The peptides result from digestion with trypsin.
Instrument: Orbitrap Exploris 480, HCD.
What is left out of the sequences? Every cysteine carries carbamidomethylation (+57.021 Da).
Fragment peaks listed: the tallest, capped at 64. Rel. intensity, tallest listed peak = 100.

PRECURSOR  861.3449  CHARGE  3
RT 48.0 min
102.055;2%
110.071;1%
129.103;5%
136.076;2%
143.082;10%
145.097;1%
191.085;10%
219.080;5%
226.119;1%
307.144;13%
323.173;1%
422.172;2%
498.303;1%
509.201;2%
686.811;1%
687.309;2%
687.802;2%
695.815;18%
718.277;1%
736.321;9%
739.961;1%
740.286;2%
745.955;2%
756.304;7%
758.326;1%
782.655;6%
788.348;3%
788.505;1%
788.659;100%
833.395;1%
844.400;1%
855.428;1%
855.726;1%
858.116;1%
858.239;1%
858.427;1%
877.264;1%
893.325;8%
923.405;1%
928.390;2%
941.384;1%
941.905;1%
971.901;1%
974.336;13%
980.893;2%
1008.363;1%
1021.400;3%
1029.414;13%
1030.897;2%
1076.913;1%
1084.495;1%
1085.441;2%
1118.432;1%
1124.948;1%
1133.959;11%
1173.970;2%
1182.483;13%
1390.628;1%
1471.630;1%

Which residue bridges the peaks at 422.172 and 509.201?
Peak-to-peak difference 87.029; matches serine (S), residue mass 87.032.

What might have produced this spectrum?
SMPPQCSCEDIRLN[Deamidated]SCHSDCK
Confidence: firm

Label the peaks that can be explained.
307.14 [y2], 422.17 [y3], 509.20 [y4], 893.33 [y7], 1008.36 [y8], 1390.63 [y11], 695.82 [y11²⁺], 941.38 [y15²⁺], 1021.40 [y16²⁺], 1085.44 [y17²⁺], 1133.96 [y18²⁺], 756.30 [y18³⁺], 1182.48 [y19²⁺], 788.66 [y19³⁺], 219.08 [b2], 129.10 [y1-H2O], 686.81 [y11-H2O²⁺], 687.31 [y11-NH3²⁺], 1076.91 [y17-NH3²⁺], 1124.95 [y18-H2O²⁺], 1173.97 [y19-NH3²⁺], 191.09 [a2], 323.17 [int PPQ], 498.30 [int DIRL], 102.06 [imm E], 110.07 [imm H]